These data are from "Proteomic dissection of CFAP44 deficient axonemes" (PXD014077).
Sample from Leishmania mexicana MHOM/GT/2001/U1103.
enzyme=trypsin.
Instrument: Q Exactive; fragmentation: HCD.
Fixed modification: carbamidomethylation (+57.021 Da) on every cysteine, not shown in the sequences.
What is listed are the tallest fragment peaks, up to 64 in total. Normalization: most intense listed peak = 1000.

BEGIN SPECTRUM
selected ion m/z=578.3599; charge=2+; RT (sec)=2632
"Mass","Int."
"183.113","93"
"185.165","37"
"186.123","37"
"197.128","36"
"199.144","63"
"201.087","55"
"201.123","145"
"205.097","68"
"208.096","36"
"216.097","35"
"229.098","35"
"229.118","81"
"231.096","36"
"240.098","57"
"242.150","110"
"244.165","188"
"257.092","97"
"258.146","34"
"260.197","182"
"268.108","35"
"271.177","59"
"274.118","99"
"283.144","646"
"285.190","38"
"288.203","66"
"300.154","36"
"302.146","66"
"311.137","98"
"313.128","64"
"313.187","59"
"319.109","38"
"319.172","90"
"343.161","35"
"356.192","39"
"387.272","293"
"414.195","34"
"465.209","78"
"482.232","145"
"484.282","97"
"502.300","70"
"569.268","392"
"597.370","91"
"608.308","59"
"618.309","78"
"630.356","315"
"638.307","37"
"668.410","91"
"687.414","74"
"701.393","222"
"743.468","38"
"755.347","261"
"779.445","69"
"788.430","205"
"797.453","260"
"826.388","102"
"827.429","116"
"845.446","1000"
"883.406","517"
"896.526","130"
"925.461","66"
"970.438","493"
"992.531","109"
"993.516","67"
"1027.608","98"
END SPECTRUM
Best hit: KGVQALAEVLK
Estimated confidence: probable
PTMs: none
Error: +2.5 ppm
Intensity explained: 13%
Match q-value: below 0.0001
From protein: Leucine-rich repeat protein (LMXM_31_0470, E9B2G8)
Protein positions: 493-503
Taxon: Leishmania mexicana
Residues whose order the peaks leave open: L10-K11
Interpreted peaks:
  260.197 y2
  743.468 y7
  1027.608 y10
  186.123 b2
  285.190 b3
  484.282 b5
  597.370 b6
  668.410 b7
  797.453 b8
  896.526 b9
  779.445 b8-H2O
Likely co-fragmented peptide: WSGAWSYGSR (2+, m/z 578.76): b2 274.118, y3 319.172, y5 569.268, y6 755.347, y7 826.388, y8 883.406, y9 970.438